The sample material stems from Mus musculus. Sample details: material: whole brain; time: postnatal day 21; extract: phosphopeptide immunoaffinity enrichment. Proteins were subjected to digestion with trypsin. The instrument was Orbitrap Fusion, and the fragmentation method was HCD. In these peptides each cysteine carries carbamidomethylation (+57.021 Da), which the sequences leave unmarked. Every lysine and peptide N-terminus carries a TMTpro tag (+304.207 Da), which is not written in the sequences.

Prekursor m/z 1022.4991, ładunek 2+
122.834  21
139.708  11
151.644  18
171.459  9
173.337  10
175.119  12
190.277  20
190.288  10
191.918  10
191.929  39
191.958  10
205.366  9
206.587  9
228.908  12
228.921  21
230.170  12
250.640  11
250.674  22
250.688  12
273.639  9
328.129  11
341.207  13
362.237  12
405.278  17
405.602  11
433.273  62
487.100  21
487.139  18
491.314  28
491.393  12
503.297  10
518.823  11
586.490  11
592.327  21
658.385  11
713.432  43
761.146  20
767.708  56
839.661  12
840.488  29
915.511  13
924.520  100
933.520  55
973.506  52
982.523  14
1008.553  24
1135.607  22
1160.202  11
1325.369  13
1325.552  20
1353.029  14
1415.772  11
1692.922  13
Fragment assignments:
y_1 175.119
y_5 503.297
y_7 713.432
b_1 362.237
b_2 433.273
b_4 658.385
y_10-98 1008.553
b_6-98 840.488
a_2 405.278
precursor-98^2 973.506
ID: GAPQLS[+79.9663]PES[+79.9663]PLLSGAR, 90%
Modified residues: phosphorylation on S6 and phosphorylation on S9
Chemical formula: C76[13C]7H141N21[15N]2O32P2
Calculated monoisotopic mass: 2042.9764 Da
Mass error: +3.6 ppm
Backbone bonds with an ion: 6 of 15
Protein match: Max-like protein X (Mlx, O08609)
Species: Mus musculus